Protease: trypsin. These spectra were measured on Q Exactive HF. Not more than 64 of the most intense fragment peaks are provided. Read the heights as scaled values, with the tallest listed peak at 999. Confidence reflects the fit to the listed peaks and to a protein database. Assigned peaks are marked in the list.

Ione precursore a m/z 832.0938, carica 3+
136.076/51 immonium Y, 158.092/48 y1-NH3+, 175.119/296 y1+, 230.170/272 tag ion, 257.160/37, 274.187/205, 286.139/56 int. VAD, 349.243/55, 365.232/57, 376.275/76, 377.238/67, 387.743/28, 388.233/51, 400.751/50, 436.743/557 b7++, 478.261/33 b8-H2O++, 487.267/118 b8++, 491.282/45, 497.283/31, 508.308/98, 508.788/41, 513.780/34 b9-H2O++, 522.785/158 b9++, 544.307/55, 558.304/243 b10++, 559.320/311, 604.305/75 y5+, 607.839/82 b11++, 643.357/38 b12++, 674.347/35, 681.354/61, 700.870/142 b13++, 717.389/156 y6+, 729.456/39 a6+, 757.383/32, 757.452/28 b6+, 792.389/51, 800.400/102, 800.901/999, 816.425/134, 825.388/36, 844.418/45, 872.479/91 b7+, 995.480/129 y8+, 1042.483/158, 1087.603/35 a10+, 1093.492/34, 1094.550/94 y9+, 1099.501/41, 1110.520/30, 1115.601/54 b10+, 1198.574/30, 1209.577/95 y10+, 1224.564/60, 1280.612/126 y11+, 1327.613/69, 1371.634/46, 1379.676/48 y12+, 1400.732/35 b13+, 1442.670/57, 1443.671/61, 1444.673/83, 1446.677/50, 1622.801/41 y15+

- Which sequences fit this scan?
  (+229.16)-RGTGGVDTAAVADVYDISNIDR
Confidence: 0.99

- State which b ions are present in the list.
  b6, b7, b8, b9, b10, b11, b12 and b13.